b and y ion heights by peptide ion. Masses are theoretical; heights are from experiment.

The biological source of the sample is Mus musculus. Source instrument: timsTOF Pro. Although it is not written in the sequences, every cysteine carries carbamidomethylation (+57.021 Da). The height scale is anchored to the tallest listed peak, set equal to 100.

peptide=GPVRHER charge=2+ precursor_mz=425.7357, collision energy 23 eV
304.16 / 53.2 "y(2)+", 410.25 / 100.0 "b(4)+", 441.22 / 58.9 "y(3)+", 547.31 / 57.3 "b(5)+", 597.32 / 63.7 "y(4)+"
676.35 / 51.6 "b(6)+", 696.39 / 26.6 "y(5)+"

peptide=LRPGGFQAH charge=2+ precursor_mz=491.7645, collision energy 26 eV
355.17 / 24.5 "y(3)+", 367.25 / 22.6 "b(3)+", 481.29 / 15.7 "b(5)+", 502.24 / 26.0 "y(4)+", 559.26 / 3.8 "y(5)+"
616.28 / 19.2 "y(6)+", 628.36 / 47.9 "b(6)+", 713.34 / 54.4 "y(7)+", 756.42 / 72.8 "b(7)+", 827.45 / 100.0 "b(8)+"
869.44 / 30.6 "y(8)+"

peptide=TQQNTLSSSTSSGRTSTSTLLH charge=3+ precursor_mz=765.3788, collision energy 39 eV
358.17 / 32.2 "b(3)+", 382.24 / 58.7 "y(3)+", 472.22 / 28.0 "b(4)+", 483.29 / 6.3 "y(4)+", 573.26 / 51.8 "b(5)+"
686.35 / 75.5 "b(6)+", 717.86 / 49.0 "y(14)++", 718.34 / 47.6 "b(14)++", 761.38 / 6.3 "y(15)++", 773.38 / 30.8 "b(7)+"
804.89 / 75.5 "y(16)++", 861.44 / 54.5 "y(17)++", 911.96 / 32.2 "y(18)++", 968.98 / 62.9 "y(19)++", 1033.01 / 100.0 "y(20)++"

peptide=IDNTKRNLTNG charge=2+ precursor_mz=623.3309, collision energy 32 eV
343.16 / 100.0 "b(3)+", 404.21 / 100.0 "y(4)+", 444.21 / 63.3 "b(4)+", 674.36 / 36.7 "y(6)+", 728.40 / 39.8 "b(6)+"
802.45 / 57.1 "y(7)+", 842.45 / 77.5 "b(7)+", 903.50 / 39.8 "y(8)+", 955.53 / 44.9 "b(8)+", 1017.54 / 40.8 "y(9)+"
1056.58 / 42.8 "b(9)+"

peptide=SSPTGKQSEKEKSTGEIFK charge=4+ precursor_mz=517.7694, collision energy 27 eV
347.69 / 94.4 "y(6)++", 407.27 / 58.4 "y(3)+", 451.71 / 64.1 "b(9)++", 558.29 / 46.1 "b(6)+", 583.82 / 76.4 "y(10)++"
593.33 / 40.5 "y(5)+", 648.35 / 89.9 "y(11)++", 691.86 / 52.8 "y(12)++", 694.38 / 44.9 "y(6)+", 738.37 / 57.3 "b(14)++"
755.89 / 100.0 "y(13)++", 781.41 / 39.3 "y(7)+", 819.94 / 28.1 "y(14)++", 848.45 / 49.4 "y(15)++", 898.97 / 92.1 "y(16)++"
909.50 / 57.3 "y(8)+", 1038.55 / 41.6 "y(9)+"